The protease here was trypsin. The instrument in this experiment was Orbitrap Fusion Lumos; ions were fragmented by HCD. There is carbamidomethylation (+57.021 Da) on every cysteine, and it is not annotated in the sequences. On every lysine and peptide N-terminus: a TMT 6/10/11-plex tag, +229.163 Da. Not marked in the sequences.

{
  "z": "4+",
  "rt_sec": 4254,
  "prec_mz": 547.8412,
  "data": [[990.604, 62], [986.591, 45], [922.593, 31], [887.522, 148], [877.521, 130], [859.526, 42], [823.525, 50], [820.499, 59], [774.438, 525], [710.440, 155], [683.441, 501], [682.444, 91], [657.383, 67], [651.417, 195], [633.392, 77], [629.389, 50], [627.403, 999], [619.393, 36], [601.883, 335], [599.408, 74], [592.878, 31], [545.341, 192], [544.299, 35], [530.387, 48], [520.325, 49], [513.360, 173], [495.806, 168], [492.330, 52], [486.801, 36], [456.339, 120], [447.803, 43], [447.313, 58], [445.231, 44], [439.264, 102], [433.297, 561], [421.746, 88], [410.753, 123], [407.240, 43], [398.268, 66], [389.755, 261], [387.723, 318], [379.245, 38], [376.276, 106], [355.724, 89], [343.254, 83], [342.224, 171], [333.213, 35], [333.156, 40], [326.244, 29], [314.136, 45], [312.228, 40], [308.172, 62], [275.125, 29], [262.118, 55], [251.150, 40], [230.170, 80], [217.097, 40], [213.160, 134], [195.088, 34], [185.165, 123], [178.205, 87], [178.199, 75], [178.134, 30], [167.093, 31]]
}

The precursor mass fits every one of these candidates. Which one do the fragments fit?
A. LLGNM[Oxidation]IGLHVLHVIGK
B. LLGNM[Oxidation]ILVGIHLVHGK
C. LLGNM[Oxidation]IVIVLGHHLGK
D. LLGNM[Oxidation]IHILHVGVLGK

Best fit: C
The b and y ion matches total 9 for A, 10 for B, 20 for C and 9 for D.

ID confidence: 0.99
Assigned peaks: internal-GH-CO 167.093, internal-IV-CO 185.165, internal-GH 195.088, internal-IV 213.160, whole tag 230.170, internal-HL 251.150, internal-HH 275.125, internal-LGH 308.172, internal-VIV 312.228, internal-IVI 326.244, y4^2 342.224, b1 343.254, y1 376.276, internal-VLGH 407.240, y5^2 410.753, y2 433.297, y6^2 439.264, internal-LGHH 445.231, b2 456.339, y7^2 495.806, b3 513.360, y8^2 545.341, a4 599.408, y9^2 601.883, b4 627.403, y10^2 651.417, y4 683.441, b5-CH4SO 710.440, b5 774.438, y5 820.499, b6-CH4SO 823.525, a6 859.526, y6 877.521, b6 887.522, b7-CH4SO 922.593, b7 986.591, y7 990.604